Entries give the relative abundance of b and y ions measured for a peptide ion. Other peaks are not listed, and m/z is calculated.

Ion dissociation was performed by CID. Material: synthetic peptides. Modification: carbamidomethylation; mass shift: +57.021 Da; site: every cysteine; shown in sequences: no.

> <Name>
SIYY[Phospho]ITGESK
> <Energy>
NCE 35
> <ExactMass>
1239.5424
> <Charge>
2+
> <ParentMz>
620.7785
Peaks
201.123 Th / 5 <b2>;
234.145 Th / 4 <y2>;
363.187 Th / 2 <y3>;
364.187 Th / 3 <b3>;
420.209 Th / 14 <y4>;
521.257 Th / 100 <y5>;
577.262 Th / 2 <y9 2+>;
607.216 Th / 7 <b4>;
634.341 Th / 7 <y6>;
720.300 Th / 6 <b5>;
821.348 Th / 8 <b6>;
877.370 Th / 16 <y7>;
878.370 Th / 5 <b7>;
1007.412 Th / 6 <b8>;
1040.434 Th / 50 <y8>;
1094.444 Th / 2 <b9>
$$$$

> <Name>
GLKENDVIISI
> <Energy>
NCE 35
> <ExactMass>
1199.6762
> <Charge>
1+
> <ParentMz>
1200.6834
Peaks
428.250 Th / 2 <b4>;
542.293 Th / 4 <b5>;
657.320 Th / 13 <b6>;
756.389 Th / 25 <b7>;
869.473 Th / 51 <b8>;
982.557 Th / 100 <b9>;
1030.578 Th / 6 <y9>;
1069.589 Th / 45 <b10>
$$$$

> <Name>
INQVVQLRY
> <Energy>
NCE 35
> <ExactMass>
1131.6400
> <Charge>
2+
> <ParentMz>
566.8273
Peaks
182.081 Th / 4 <y1>;
228.134 Th / 16 <b2>;
338.182 Th / 39 <y2>;
339.700 Th / 11 <y5 2+>;
356.193 Th / 28 <b3>;
451.266 Th / 30 <y3>;
453.264 Th / 11 <y7 2+>;
455.261 Th / 36 <b4>;
476.290 Th / 100 <b8 2+>;
510.285 Th / 10 <y8 2+>;
554.330 Th / 20 <b5>;
579.325 Th / 54 <y4>;
678.393 Th / 93 <y5>;
682.388 Th / 11 <b6>;
777.462 Th / 42 <y6>;
795.472 Th / 16 <b7>;
905.520 Th / 33 <y7>;
951.573 Th / 7 <b8>;
1019.563 Th / 3 <y8>
$$$$